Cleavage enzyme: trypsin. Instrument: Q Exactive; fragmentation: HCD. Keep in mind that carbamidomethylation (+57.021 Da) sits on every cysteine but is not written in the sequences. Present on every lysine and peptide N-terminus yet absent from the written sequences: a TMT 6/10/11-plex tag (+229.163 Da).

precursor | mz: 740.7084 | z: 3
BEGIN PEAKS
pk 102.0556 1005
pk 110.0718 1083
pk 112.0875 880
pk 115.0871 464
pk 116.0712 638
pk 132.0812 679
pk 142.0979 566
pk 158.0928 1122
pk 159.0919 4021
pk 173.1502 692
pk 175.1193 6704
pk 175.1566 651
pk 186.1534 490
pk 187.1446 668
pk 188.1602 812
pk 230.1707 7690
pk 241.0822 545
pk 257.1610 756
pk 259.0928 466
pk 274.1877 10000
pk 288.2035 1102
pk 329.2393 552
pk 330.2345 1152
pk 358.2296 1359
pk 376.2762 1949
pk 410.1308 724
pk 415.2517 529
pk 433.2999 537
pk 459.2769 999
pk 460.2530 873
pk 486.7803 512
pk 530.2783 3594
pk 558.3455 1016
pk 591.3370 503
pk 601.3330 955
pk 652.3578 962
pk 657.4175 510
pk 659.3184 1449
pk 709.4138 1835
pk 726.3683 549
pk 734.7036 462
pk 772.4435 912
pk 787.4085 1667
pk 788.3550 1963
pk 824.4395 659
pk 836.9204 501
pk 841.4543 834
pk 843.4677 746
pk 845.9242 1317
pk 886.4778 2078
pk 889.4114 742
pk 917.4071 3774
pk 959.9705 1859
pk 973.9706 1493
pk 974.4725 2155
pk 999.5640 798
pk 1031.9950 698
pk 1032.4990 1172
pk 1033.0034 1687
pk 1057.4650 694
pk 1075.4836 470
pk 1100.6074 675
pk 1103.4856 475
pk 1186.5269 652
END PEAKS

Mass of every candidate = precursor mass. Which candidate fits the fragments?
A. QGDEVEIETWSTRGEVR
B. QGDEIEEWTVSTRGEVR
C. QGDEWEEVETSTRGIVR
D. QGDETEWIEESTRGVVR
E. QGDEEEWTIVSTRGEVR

QGDEEEWTIVSTRGEVR, labeled E. b and y ions matched in the spectrum: 9 for A, 9 for B, 9 for C, 10 for D and 12 for E.

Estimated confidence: 99%
Interpreted peaks: immonium E = 102.0556 | immonium R-NH3 = 112.0875 | y1-NH3 = 158.0928 | immonium W = 159.0919 | y1 = 175.1193 | cleaved tag = 230.1707 | int. EE-H2O = 241.0822 | y2-NH3 = 257.1610 | int. EE = 259.0928 | y2 = 274.1877 | a1 = 330.2345 | b1 = 358.2296 | b2 = 415.2517 | y4 = 460.2530 | b3 = 530.2783 | y11(2+) = 652.3578 | b4 = 659.3184 | parent-H2O(3+) = 734.7036 | y7-NH3 = 787.4085 | y14-H2O(2+) = 836.9204 | y14(2+) = 845.9242 | y8-NH3 = 886.4778 | a6 = 889.4114 | b6 = 917.4071 | b15(2+) = 973.9706 | b15(2+) M+1 = 974.4725 | y9-NH3 = 999.5640 | y10-NH3 = 1100.6074 | b7 = 1103.4856 | b8-H2O = 1186.5269